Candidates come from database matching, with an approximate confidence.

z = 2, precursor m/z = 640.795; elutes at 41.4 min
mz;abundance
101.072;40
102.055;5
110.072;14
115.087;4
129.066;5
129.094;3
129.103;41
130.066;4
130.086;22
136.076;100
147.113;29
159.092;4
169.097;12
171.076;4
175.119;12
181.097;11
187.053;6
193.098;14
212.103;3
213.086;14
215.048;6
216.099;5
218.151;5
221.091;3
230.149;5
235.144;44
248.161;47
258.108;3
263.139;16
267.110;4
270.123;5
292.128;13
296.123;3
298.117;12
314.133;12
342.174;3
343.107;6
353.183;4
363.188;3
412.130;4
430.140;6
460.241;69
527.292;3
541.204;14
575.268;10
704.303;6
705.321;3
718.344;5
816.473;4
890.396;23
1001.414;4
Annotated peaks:
mz,ion
147.113,y1 +K
248.161,y2 +T
363.188,y3 +D
460.241,y4 +P
575.268,y5 +D
704.303,y6 +E
890.396,y7 +W
263.139,b2 +VY
129.103,y1-18
130.086,y1-17
230.149,y2-18
1001.414,y8-17
235.144,a2
213.086,internal DP
292.128,internal YQ
296.123,internal PDT-18
314.133,internal PDT
101.072,immonium Q
102.055,immonium E
136.076,immonium Y
159.092,immonium W
Peptide call: VYQWEDPDTK
Probability: 99%
PTMs: none; Elemental formula: C58H81N13O20; Theoretical neutral mass: 1279.5721 Da; Explained intensity: 73%; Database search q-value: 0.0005; Protein match: Fatty acid synthase (FASN, A0ABI7YDG3); Protein positions: 1112-1121; Species: Felis catus; Measured neutral mass: 1279.575 Da

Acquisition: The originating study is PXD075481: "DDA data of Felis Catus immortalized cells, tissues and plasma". The sample was sourced from Felis catus. Sample details: material: brain tissue; health: healthy. The proteins were cleaved with trypsin. Fragmentation was carried out by HCD, with Q Exactive HF as the instrument.